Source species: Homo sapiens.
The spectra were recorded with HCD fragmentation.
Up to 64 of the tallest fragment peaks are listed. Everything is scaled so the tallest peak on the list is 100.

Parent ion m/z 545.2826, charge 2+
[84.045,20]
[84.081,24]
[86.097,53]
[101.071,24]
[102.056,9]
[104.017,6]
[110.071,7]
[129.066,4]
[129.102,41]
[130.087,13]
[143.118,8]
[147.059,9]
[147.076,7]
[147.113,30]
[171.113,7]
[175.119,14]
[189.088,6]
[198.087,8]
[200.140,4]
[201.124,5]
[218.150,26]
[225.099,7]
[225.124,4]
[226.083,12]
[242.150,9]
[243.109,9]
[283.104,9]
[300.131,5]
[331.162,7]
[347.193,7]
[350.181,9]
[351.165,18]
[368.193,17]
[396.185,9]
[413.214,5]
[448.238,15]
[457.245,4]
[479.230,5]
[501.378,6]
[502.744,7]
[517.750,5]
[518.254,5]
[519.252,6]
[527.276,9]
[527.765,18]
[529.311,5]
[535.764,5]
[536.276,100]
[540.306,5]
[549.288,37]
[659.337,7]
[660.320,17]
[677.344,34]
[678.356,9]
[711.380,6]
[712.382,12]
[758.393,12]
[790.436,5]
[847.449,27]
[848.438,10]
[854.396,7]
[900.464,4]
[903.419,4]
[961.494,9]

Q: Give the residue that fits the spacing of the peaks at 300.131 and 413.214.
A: Here the gap is 113.083, a match for leucine or isoleucine (L/I) with its residue mass of 113.084.

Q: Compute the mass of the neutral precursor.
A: That works out to 1088.551 Da: (m/z − 1.00728) × 2.

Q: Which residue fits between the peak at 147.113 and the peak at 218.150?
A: The separation is 71.037, consistent with alanine (A) at residue mass 71.037.

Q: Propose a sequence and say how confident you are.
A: QNGLQTTEAK, very strong, 99%

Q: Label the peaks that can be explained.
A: 147.113 (y1), 218.150 (y2), 347.193 (y3), 448.238 (y4), 549.288 (y5), 677.344 (y6), 790.436 (y7), 847.449 (y8), 961.494 (y9), 243.109 (b2), 300.131 (b3), 413.214 (b4), 129.102 (y1-H2O), 130.087 (y1-NH3), 200.140 (y2-H2O), 201.124 (y2-NH3), 659.337 (y6-H2O), 660.320 (y6-NH3), 225.099 (b2-H2O), 226.083 (b2-NH3), 283.104 (b3-NH3), 396.185 (b4-NH3), 854.396 (b8-H2O), 101.071 (a1), 536.276 (precursor-H2O++), 143.118 (int. GL-CO), 171.113 (int. GL), 242.150 (int. LQ), 331.162 (int. QTT), 84.045 (Imm-E-H2O), 84.081 (Imm-K-NH3), 86.097 (Imm-L/I), 102.056 (Imm-E)

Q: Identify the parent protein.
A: Brain and acute leukemia cytoplasmic protein (BAALC, Q8WXS3), residues 102 to 111.